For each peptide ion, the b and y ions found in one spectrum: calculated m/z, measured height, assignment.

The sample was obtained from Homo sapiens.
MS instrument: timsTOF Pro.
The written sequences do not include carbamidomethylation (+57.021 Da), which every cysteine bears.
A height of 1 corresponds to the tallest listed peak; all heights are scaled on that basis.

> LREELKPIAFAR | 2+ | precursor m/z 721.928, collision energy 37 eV
399.235 / 0.74 <b3>;
464.262 / 0.79 <y4>;
528.278 / 0.78 <b4>;
641.362 / 0.62 <b5>;
674.398 / 0.81 <y6>;
769.457 / 0.85 <b6>;
802.493 / 0.58 <y7>;
866.509 / 1.00 <b7>;
915.577 / 0.69 <y8>;
1044.620 / 0.28 <y9>;
1050.631 / 0.33 <b9>;
1173.663 / 0.17 <y10>

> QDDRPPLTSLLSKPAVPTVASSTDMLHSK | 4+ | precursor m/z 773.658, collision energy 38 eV
234.145 / 0.63 <y2>;
355.167 / 0.87 <b6++>;
371.204 / 0.73 <y3>;
411.709 / 0.53 <b7++>;
459.721 / 0.70 <y8++>;
515.221 / 0.37 <b4>;
618.833 / 0.80 <b11++>;
687.340 / 0.41 <y13++>;
730.355 / 0.71 <y6>;
774.923 / 0.38 <b14++>;
810.441 / 0.48 <b15++>;
831.403 / 0.67 <y7>;
918.435 / 0.29 <y8>;
923.458 / 0.16 <b8>;
959.026 / 1.00 <b18++>;
1005.467 / 0.16 <y9>;
1008.560 / 0.30 <b19++>;
1010.490 / 0.56 <b9>;
1044.078 / 0.30 <b20++>;
1076.504 / 0.14 <y10>;
1135.607 / 0.48 <y22++>;
1304.668 / 0.13 <b25++>

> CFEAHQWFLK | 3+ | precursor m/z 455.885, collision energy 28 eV
260.197 / 0.45 <y2>;
308.106 / 0.32 <b2>;
407.265 / 0.40 <y3>;
429.735 / 0.62 <y6++>;
437.149 / 0.35 <b3>;
465.253 / 0.33 <y7++>;
508.186 / 0.28 <b4>;
529.775 / 0.40 <y8++>;
593.345 / 1.00 <y4>;
603.309 / 0.40 <y9++>;
610.271 / 0.17 <b9++>;
645.245 / 0.32 <b5>;
721.403 / 0.19 <y5>;
773.304 / 0.16 <b6>;
858.462 / 0.19 <y6>;
929.499 / 0.66 <y7>;
959.383 / 0.40 <b7>

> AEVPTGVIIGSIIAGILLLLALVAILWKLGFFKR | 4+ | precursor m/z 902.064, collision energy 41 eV
300.155 / 0.93 <b3>;
450.282 / 0.37 <y3>;
555.277 / 0.32 <b6>;
654.346 / 0.99 <b7>;
654.372 / 0.13 <y5>;
739.456 / 0.68 <y12++>;
767.430 / 0.13 <b8>;
767.456 / 0.42 <y6>;
831.516 / 0.53 <y14++>;
880.514 / 0.13 <b9>;
888.058 / 0.64 <y15++>;
895.551 / 1.00 <y7>;
937.535 / 0.32 <b10>;
944.600 / 0.47 <y16++>;
1057.684 / 0.58 <y18++>;
1137.651 / 0.41 <b12>;
1178.256 / 0.88 <y21++>;
1291.340 / 0.33 <y23++>;
1662.025 / 0.61 <y14>

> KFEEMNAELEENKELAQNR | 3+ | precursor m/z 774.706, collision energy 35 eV
405.213 / 0.53 <b3>;
429.743 / 0.49 <y7++>;
486.765 / 0.35 <y8++>;
488.258 / 0.44 <y4>;
551.286 / 0.41 <y9++>;
601.342 / 0.78 <y5>;
665.296 / 0.09 <b5>;
730.384 / 0.70 <y6>;
858.479 / 0.21 <y7>;
972.522 / 0.18 <y8>;
979.419 / 0.22 <b8>;
1023.973 / 1.00 <y17++>;
1097.508 / 0.21 <y18++>

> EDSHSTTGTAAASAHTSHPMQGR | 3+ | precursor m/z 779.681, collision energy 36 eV
457.219 / 0.99 <y8++>;
469.168 / 0.60 <b4>;
556.200 / 0.30 <b5>;
565.241 / 0.45 <b12++>;
588.292 / 0.51 <y5>;
657.247 / 0.42 <b6>;
725.351 / 0.24 <y6>;
763.329 / 0.12 <b16++>;
812.383 / 0.44 <y7>;
840.897 / 0.52 <y17++>;
875.375 / 0.38 <b18++>;
891.421 / 0.38 <y18++>;
913.431 / 0.12 <y8>;
916.364 / 0.38 <b9>;
934.937 / 0.24 <y19++>;
1003.466 / 0.24 <y20++>;
1050.490 / 0.12 <y9>;
1104.496 / 1.00 <y22++>;
1121.527 / 0.39 <y10>;
1129.476 / 0.38 <b12>;
1208.559 / 0.14 <y11>

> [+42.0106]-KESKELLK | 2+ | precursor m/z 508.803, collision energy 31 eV
260.197 / 1.00 <y2>;
373.281 / 0.55 <y3>;
387.187 / 0.80 <b3>;
502.324 / 0.29 <y4>;
515.282 / 0.70 <b4>;
630.419 / 0.49 <y5>;
644.325 / 0.76 <b5>;
757.409 / 0.62 <b6>;
846.493 / 0.52 <y7>;
870.493 / 0.43 <b7>

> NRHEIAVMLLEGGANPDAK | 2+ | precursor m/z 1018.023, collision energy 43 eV
333.177 / 0.75 <y3>;
430.230 / 0.95 <y4>;
537.253 / 0.43 <b4>;
615.310 / 0.93 <y6>;
650.337 / 0.39 <b5>;
721.374 / 0.45 <b6>;
729.353 / 1.00 <y8>;
820.442 / 0.43 <b7>;
951.483 / 0.18 <b8>;
971.479 / 0.45 <y10>;
1084.563 / 0.43 <y11>

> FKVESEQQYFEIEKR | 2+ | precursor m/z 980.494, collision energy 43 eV
276.171 / 1.00 <b2>;
303.214 / 0.41 <y2>;
375.239 / 0.13 <b3>;
504.282 / 0.46 <b4>;
545.341 / 0.22 <y4>;
821.452 / 0.11 <y6>;
984.515 / 0.23 <y7>;
1139.537 / 0.11 <b9>;
1369.675 / 0.24 <y10>;
1456.707 / 0.22 <y11>